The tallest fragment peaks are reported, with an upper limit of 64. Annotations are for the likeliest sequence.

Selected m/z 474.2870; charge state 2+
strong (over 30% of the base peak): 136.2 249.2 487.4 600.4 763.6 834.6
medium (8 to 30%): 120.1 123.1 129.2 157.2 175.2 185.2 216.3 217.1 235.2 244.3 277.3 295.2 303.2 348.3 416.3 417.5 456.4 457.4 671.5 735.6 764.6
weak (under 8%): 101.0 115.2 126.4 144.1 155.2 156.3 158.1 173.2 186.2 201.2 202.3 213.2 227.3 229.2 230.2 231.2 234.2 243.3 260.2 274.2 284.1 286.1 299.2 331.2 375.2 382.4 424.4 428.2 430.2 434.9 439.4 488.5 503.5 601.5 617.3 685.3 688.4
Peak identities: 175.2 -> y1, 303.2 -> y2, 416.3 -> y3, 487.4 -> y4, 244.3 -> y4++, 600.4 -> y5, 763.6 -> y6, 382.4 -> y6++, 834.6 -> y7, 185.2 -> b2, 348.3 -> b3, 157.2 -> a2 or y1-H2O, 136.2 -> Imm-Y, 417.5 -> y3 isotope, 488.5 -> y4 isotope, 601.5 -> y5 isotope, 764.6 -> y6 isotope
Proposed peptide: LAYIALQR (confidence 99%)
Elemental formula: C44H74N12O11
Calculated monoisotopic mass: 946.5600 Da
Backbone bonds with an ion: 7 of 7
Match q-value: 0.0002

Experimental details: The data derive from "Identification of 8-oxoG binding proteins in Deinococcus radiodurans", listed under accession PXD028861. The sample comes from Deinococcus radiodurans R1 = ATCC 13939 = DSM 20539. Experimental condition: strain: R1 (ATCC 13939); material: whole-cell lysate; genotype: wild type; treatment: 8-oxoG-modified RNA bait; medium: TGY; time: harvested at OD600 0.8; extract: RNA affinity pull-down eluate. The proteins were cleaved with trypsin. The spectra were recorded with HCD fragmentation. Fragment masses are of low resolution, good to about 0.5 m/z.